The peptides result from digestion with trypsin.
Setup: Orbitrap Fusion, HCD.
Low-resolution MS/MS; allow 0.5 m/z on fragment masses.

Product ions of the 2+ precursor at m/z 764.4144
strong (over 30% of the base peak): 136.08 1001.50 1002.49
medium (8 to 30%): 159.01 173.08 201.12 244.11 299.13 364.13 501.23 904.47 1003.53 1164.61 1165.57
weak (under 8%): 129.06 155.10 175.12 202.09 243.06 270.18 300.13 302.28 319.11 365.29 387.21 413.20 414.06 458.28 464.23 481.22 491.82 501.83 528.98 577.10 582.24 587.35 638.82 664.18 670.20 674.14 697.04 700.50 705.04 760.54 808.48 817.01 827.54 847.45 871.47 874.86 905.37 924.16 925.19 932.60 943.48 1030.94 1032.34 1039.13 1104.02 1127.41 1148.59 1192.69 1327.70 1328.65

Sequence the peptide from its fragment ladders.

The precursor sits at m/z 764.4144 with charge 2+, so the neutral mass is 1526.814 Da.

Reading from the C-terminal end, the y series starts at water plus a proton (19.018):
y1 175.12: +156.10 = R
y3 387.21: +212.09 = possibly D + P, or L/I + V
y4 458.28: +71.07 = A
y5 587.35: +129.07 = E
y6 700.50: +113.15 = L/I
y7 847.45: +146.95 = F
y8 904.47: +57.02 = G
y9 1001.50: +97.03 = P
y10 1164.61: +163.11 = Y
y11 1327.70: +163.09 = Y
Between the last y ion and the whole peptide (MH+): 200.12 = possibly A + E, or C + P, or L/I + S, or T + V

b series | from N-terminus | start H+ (1.007):
b2 201.12: +200.11 = possibly A + E, or C + P, or L/I + S, or T + V
b3 364.13: +163.01 = Y

Together the steps give (200.11 Da)YYPGFLEA(212.09 Da)R, with each open stretch written as its mass. Any L could be I.

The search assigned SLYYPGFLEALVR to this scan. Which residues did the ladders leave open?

200.11 = SL (calculated 200.116)
212.09 = LV (calculated 212.152)
Peptide mass: 1526.813 Da (calculated).

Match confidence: 99%
Marked peaks: {"y1": 175.12, "y3": 387.21, "y4": 458.28, "y5": 587.35, "y6": 700.50, "y7": 847.45, "y8": 904.47, "y9": 1001.50, "y9²⁺": 501.23, "y10": 1164.61, "y11": 1327.70, "b2": 201.12, "b3": 364.13, "a2": 173.08, "Imm-Y": 136.08, "b3 iso1": 365.29, "y8 iso1": 905.37, "y9 iso1": 1002.49, "y10 iso1": 1165.57, "y11 iso1": 1328.65}